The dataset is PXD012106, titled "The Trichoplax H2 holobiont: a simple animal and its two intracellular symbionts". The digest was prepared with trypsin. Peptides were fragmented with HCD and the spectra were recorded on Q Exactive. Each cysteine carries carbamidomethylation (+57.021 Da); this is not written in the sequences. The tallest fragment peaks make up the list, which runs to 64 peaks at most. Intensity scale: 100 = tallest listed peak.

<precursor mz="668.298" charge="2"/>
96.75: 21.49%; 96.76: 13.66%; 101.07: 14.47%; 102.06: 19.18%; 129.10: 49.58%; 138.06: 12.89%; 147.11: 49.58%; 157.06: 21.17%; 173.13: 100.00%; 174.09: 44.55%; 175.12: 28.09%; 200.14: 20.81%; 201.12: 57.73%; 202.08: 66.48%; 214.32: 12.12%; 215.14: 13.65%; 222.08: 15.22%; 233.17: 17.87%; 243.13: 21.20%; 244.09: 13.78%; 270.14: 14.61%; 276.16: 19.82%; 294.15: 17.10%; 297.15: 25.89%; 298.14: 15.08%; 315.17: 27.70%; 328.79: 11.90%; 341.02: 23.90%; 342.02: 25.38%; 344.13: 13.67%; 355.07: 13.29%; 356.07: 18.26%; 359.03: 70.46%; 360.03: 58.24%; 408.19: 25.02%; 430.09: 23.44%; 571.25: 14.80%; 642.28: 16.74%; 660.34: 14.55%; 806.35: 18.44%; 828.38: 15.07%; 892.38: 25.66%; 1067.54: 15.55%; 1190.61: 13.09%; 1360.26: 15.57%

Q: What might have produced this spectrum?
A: NSLESYAYNM[Oxidation]K
Match confidence: almost certain, 99%
Close rivals: nothing close

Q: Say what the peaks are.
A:
m/z 147.11: y1
m/z 294.15: y2
m/z 408.19: y3
m/z 571.25: y4
m/z 642.28: y5
m/z 892.38: y7
m/z 202.08: b2
m/z 315.17: b3
m/z 129.10: y1-18
m/z 828.38: y7-64
m/z 297.15: b3-18
m/z 298.14: b3-17
m/z 174.09: a2
m/z 102.06: immonium E

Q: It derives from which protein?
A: Heat shock cognate protein 70 (TRIADDRAFT_38294, B3S8M5, Trichoplax adhaerens), residues 540 to 550.

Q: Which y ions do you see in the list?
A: y1, y2, y3, y4, y5 and y7.

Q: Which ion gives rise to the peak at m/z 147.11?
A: m/z 147.11 is identified as y1, representing the last residue (K), charge 1+.